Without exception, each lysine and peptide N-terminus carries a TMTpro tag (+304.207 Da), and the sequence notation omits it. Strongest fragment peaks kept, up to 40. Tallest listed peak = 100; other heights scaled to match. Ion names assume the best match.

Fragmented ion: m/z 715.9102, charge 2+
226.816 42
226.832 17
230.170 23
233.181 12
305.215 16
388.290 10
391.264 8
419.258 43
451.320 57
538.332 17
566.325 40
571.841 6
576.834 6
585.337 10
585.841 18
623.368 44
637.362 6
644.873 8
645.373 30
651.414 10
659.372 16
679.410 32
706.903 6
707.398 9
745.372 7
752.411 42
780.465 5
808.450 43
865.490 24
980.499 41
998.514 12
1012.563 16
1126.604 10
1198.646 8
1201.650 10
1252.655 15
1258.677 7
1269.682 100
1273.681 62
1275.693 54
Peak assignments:
tag ion	305.215
a(1)	391.264
b(1)	419.258
y(1)	451.320
a(2)	538.332
b(2)	566.325
y(3)	623.368
a(3)	651.414
b(3)	679.410
precursor-H2O^2	706.903
precursor-NH3^2	707.398
y(4)	752.411
b(4)	808.450
b(6)	980.499
y(6)	1012.563
Suggested sequence: NFIEGDK
Assignment confidence: firm, 99%
Modifications: only the fixed ones; Formula: C52[13C]14H105N11[15N]4O19; Calculated mass: 1429.8062 Da; Precursor error: -0.3 ppm; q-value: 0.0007; Measured neutral mass: 1429.806 Da

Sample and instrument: Digestion: trypsin. The spectra were recorded on Orbitrap Fusion Lumos.